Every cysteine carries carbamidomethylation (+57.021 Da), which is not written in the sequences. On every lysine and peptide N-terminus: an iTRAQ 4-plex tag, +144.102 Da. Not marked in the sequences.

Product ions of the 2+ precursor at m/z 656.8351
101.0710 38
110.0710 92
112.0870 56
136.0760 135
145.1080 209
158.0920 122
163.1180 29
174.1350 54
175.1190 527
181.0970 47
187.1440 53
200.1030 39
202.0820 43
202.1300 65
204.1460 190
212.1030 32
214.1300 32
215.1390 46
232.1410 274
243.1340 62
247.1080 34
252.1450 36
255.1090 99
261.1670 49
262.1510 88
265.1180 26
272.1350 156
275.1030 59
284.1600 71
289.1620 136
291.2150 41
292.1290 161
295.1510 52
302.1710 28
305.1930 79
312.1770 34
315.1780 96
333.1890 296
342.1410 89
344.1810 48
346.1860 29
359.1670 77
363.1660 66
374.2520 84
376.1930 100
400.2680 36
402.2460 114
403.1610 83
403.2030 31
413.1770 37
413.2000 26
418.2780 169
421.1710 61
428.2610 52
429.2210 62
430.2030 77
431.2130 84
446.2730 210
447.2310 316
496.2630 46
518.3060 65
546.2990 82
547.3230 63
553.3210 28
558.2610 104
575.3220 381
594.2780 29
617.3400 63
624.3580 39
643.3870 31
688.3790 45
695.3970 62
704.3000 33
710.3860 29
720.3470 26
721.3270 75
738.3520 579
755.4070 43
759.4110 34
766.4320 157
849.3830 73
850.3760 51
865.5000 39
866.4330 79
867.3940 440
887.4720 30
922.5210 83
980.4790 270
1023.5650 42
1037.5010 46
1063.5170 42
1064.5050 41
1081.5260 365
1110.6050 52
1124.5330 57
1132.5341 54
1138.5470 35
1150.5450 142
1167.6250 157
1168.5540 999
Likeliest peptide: STLEYQASNR, secure, 99%
Chemical formula: C52[13C]3H89N16[15N]O20
Explained intensity: 58%
Bonds covered: 8 of 9
From protein: Sperm microtubule associated protein 2 (Spmap2, Q9JMB1)
Protein positions: 214-223
Observed mass: 1311.656 Da
Order not shown by the fragments: Y5-Q6
Fragment assignments:
| m/z | ion |
|---|---|
| 175.1190 | y1 +R |
| 289.1620 | y2 +N |
| 376.1930 | y3 +S |
| 447.2310 | y4 +A |
| 738.3520 | y6 +YQ |
| 867.3940 | y7 +E |
| 980.4790 | y8 +L |
| 1081.5260 | y9 +T |
| 232.1410 | b1 +S |
| 333.1890 | b2 +T |
| 446.2730 | b3 +L |
| 866.4330 | b6 +EYQ |
| 1138.5470 | b9 +ASN |
| 158.0920 | y1-17 |
| 272.1350 | y2-17 |
| 359.1670 | y3-17 |
| 429.2210 | y4-18 |
| 430.2030 | y4-17 |
| 558.2610 | y5-17 |
| 720.3470 | y6-18 |
| 721.3270 | y6-17 |
| 849.3830 | y7-18 |
| 850.3760 | y7-17 |
| 1063.5170 | y9-18 |
| 1064.5050 | y9-17 |
| 315.1780 | b2-18 |
| 428.2610 | b3-18 |
| 204.1460 | a1 |
| 305.1930 | a2 |
| 418.2780 | a3 |
| 187.1440 | internal TL-28 |
| 200.1030 | internal QA |
| 202.0820 | internal SN |
| 215.1390 | internal TL |
| 243.1340 | internal LE |
| 292.1290 | internal YQ |
| 344.1810 | internal TLE |
| 363.1660 | internal YQA |
| 403.1610 | internal EYQ-18 |
| 421.1710 | internal EYQ |
| 101.0710 | immonium Q |
| 112.0870 | immonium R-17 |
| 136.0760 | immonium Y |
| 145.1080 | tag ion |

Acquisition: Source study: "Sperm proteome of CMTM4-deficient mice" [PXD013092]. The specimen is from Mus musculus. Recorded for this sample: material: sperm; itraq mix: Cmtm4 knockout and wild type. The digest was prepared with trypsin. Data acquired on Q Exactive.